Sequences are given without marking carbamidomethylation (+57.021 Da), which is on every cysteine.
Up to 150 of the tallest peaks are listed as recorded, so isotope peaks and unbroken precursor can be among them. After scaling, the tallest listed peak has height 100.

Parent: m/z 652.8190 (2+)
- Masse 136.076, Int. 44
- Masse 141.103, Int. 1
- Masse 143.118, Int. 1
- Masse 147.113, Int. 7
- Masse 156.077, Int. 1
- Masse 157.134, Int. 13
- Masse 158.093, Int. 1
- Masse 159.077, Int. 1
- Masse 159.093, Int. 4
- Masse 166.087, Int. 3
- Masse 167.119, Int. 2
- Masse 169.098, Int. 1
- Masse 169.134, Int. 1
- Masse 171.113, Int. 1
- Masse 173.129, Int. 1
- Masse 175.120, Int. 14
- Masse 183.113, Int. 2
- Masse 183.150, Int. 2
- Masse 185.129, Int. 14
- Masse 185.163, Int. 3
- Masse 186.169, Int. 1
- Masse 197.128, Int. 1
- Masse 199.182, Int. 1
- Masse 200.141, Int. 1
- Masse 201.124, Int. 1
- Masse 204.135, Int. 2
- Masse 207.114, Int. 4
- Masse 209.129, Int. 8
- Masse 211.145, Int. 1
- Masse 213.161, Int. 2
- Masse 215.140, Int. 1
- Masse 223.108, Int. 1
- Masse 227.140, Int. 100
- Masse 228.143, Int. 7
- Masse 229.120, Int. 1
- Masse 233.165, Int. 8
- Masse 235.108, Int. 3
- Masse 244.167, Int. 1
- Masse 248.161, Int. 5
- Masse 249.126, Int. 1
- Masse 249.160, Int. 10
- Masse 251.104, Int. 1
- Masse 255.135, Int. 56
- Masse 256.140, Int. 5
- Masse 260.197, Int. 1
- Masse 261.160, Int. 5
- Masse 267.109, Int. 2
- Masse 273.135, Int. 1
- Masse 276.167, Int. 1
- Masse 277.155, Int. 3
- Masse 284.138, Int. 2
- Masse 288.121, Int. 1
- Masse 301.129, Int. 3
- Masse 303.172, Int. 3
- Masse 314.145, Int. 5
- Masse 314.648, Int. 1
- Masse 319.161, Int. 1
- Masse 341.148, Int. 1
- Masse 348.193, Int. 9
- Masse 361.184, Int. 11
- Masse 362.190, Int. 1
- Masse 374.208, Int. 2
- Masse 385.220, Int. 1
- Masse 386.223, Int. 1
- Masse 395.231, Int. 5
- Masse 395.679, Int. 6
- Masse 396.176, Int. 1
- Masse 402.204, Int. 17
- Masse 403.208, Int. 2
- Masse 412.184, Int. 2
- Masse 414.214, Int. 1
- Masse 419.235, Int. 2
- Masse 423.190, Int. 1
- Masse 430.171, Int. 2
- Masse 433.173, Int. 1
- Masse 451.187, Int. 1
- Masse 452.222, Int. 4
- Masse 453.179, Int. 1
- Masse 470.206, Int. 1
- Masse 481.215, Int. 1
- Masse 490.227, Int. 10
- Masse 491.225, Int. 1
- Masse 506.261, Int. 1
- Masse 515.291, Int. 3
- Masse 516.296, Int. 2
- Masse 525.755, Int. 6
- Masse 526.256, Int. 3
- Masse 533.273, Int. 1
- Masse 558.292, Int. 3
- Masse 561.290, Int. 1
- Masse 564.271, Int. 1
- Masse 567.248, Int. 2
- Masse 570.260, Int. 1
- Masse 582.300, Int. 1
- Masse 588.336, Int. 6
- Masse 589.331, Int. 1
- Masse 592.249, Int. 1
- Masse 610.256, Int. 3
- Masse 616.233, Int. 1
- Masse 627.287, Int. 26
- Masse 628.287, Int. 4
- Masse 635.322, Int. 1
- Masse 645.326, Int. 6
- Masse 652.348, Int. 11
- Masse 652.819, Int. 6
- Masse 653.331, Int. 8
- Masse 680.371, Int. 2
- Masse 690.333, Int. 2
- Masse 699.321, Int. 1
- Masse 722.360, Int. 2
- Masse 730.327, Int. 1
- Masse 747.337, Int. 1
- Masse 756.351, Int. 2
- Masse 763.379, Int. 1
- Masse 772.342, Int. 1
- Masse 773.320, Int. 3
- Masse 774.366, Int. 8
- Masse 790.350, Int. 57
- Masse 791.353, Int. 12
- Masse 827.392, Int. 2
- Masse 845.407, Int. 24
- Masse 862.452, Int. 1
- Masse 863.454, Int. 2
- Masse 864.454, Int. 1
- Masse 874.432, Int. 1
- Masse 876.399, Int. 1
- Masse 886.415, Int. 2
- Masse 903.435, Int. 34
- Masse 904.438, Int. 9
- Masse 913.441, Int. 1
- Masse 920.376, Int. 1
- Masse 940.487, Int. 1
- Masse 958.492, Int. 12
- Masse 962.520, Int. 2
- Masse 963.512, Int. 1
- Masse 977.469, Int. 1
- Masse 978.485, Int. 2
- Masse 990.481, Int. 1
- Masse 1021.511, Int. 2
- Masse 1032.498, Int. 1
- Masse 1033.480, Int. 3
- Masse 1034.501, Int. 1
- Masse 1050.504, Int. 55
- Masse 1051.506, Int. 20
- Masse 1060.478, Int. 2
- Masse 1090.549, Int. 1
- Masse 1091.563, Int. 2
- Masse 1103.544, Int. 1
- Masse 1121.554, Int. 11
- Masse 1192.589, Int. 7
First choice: [Delta:H(2)C(2)]-DIFIYHEGER, likely
Observed mass: 1303.623 Da
Fragment assignments:
a2: 227.140
y6: 790.350
b2: 255.135
y8: 1050.504
immonium Y: 136.076
y7: 903.435
y5: 627.287
y8 isotope: 1051.506
b3: 402.204
y1: 175.120
y6 isotope: 791.353
y3: 361.184
y4: 490.227
int IY-CO: 249.160
y7 isotope: 904.438
int IF-CO: 233.165
a2 isotope: 228.143
y8^2: 525.755
y6^2: 395.679
parent^2: 652.819
y5^2: 314.145
b2 isotope: 256.140
int IF: 261.160
y5 isotope: 628.287
y7^2: 452.222
b4: 515.291
int IY: 277.155
y8-NH3: 1033.480
y5-NH3: 610.256
y8^2 isotope: 526.256
int YH: 301.129
y6-NH3: 773.320
b3 isotope: 403.208
int HE: 267.109
b4 isotope: 516.296
a3: 374.208
int YHE: 430.171
y7-NH3: 886.415
int IYH: 414.214
y8-H2O: 1032.498
int YH-CO: 273.135
y9^2: 582.300
y6-H2O: 772.342
y1-NH3: 158.093
y3 isotope: 362.190
y5^2 isotope: 314.648

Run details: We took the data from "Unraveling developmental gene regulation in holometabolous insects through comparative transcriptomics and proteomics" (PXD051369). Sample source (organism): Bombyx mori. Conditions of this sample: material: whole animal; time: pupa, day 3 post-pupation; stage: pupa. The protease used was trypsin. Setup: Orbitrap Exploris 480, HCD.